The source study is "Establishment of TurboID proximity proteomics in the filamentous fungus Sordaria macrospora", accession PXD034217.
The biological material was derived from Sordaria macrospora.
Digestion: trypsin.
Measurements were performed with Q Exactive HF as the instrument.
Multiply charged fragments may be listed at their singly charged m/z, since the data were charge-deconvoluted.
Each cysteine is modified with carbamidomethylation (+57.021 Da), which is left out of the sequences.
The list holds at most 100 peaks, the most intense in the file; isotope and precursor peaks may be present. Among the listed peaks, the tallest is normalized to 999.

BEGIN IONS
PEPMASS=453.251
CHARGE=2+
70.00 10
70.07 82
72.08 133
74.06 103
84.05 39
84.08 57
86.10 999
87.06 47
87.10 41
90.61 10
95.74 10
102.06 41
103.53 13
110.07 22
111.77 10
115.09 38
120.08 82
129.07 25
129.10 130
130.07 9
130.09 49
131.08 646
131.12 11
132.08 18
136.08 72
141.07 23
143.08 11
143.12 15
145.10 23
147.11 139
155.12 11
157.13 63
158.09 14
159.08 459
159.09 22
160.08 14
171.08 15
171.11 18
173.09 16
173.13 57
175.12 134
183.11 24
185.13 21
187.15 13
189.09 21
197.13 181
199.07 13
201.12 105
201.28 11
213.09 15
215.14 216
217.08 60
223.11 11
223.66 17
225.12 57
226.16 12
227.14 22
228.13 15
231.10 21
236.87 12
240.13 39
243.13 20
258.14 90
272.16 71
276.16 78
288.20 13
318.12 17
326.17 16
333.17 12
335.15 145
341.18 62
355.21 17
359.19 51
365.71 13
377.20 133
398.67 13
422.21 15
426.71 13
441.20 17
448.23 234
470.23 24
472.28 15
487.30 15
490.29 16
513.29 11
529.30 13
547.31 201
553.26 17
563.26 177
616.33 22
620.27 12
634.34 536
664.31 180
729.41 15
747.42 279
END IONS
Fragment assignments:
86.10 L/I immonium
131.08 a2
634.34 y6
159.08 b2
747.42 y7
215.14 internal-LT
547.31 y5
197.13 internal-LT-H2O
147.11 y1
377.20 y3
129.10 y1-H2O
201.12 internal-LS
74.06 T immonium
258.14 y2-H2O
276.16 y2
272.16 b3
157.13 internal-AL-CO
341.18 b4-H2O
84.08 K-NH3 immonium
173.13 internal-LS-CO
359.19 b4
130.09 y1-NH3
87.10 L/I immonium isotope
102.06 E immonium
84.05 E-H2O immonium
183.11 internal-LS-H2O
141.07 b2-H2O
616.33 y6-H2O
185.13 internal-AL
231.10 internal-TE
171.11 internal-GL
132.08 a2 isotope
490.29 y4
213.09 internal-TE-H2O
143.12 internal-GL-CO
472.28 y4-H2O
160.08 b2 isotope
529.30 b6
Proposed sequence: SALSGLTEK - almost certain
Mods: none | Elemental formula: C38H68N10O15 | Share of listed intensity explained: 70% | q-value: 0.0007 | Protein: Glycylpeptide N-tetradecanoyltransferase (SMACR_07452, A0A8S8ZCQ8) | Position in protein: 93-101 | Species: Sordaria macrospora